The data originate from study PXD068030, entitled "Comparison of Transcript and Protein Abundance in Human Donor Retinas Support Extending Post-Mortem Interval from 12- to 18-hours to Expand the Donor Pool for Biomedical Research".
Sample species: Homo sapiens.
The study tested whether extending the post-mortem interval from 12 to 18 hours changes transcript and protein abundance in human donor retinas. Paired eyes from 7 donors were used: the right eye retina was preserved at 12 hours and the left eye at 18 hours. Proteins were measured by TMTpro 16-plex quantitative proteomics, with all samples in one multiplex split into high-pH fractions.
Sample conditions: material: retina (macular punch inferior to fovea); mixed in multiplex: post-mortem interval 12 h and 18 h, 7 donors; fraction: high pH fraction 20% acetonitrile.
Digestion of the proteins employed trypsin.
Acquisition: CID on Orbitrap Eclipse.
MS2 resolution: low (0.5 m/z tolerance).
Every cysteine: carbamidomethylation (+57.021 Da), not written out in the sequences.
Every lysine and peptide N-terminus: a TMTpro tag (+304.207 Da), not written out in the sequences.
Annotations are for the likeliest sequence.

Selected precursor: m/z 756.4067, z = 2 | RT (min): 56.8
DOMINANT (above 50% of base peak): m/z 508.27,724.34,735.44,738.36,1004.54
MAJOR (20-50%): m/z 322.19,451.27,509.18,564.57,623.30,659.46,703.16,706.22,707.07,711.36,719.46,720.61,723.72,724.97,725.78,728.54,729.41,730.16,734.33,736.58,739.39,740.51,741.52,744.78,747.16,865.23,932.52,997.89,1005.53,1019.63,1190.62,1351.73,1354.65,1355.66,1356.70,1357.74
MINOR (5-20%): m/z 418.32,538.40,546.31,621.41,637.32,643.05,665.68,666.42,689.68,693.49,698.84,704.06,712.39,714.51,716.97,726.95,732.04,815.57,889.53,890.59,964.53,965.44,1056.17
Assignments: y2 at 322.19, y3 at 451.27, y4 at 508.27, y5 at 623.30, b1 at 418.32, b2 at 546.31, b3 at 659.46, b5 at 889.53, b6 at 1004.54, b8 at 1190.62, prec-H2O++ at 747.16, y4 isotope at 509.18, b6 isotope at 1005.53
What it could be:
* LQITEN(deam)GEFR: confident, 99%
Mods: deamidation on N6 | Calculated mass: 1510.7952 Da | Error: +2.4 ppm | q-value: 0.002 | Neutral mass: 1510.799 Da | Residues whose order the peaks leave open: T4-E5, F9-R10